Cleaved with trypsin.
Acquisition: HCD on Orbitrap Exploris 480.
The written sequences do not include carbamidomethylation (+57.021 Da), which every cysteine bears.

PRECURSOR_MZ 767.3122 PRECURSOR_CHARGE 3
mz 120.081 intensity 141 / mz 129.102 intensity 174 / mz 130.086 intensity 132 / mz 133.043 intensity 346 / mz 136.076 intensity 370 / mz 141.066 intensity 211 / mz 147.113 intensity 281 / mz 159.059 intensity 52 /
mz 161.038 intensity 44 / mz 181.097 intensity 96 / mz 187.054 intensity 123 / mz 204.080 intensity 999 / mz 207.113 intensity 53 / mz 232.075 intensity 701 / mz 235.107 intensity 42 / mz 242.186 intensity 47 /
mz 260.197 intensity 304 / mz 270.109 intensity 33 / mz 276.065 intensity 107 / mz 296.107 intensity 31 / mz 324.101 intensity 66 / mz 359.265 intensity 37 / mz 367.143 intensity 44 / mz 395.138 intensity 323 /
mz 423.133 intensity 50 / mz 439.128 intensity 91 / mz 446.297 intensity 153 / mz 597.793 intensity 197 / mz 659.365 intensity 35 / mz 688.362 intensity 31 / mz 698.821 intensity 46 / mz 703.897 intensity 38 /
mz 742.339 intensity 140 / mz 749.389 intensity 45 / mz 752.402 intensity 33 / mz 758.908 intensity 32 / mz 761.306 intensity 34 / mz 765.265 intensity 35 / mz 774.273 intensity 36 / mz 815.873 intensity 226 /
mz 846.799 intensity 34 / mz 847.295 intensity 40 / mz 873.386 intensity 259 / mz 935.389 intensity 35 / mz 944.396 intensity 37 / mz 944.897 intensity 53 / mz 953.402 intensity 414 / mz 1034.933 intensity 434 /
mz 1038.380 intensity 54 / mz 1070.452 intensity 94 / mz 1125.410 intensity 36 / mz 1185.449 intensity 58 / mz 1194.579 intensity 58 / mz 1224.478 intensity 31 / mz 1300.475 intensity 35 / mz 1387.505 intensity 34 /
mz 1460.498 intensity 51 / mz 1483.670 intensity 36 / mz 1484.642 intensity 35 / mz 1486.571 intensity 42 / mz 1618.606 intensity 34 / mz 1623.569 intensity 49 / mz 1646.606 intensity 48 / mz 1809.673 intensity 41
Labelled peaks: {"y1": 147.113, "y2": 260.197, "y3": 359.265, "y4": 446.297, "y10": 1194.579, "y10²⁺": 597.793, "y12²⁺": 698.821, "y13": 1483.670, "y13²⁺": 742.339, "y14²⁺": 815.873, "y15²⁺": 873.386, "y16²⁺": 953.402, "y17²⁺": 1034.933, "y18²⁺": 1070.452, "b2": 232.075, "b3": 395.138, "y1-H2O": 129.102, "y1-NH3": 130.086, "y2-H2O": 242.186, "y16-H2O²⁺": 944.396, "y16-NH3²⁺": 944.897, "a1": 133.043, "a2": 204.080, "a3": 367.143, "p-H2O³⁺": 761.306, "AY-CO internal": 207.113, "AY internal": 235.107, "CD internal": 276.065, "YC-CO internal": 296.107, "YC internal": 324.101, "CDF internal": 423.133, "YCD internal": 439.128, "immonium F": 120.081, "immonium Y": 136.076}
Best hit: CAYCDFSSDSRETCDSVLK
ID confidence: confident
Formula: C92H142N26O37S3
Intensity explained: 81%
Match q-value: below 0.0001
Precursor neutral mass: 2298.915 Da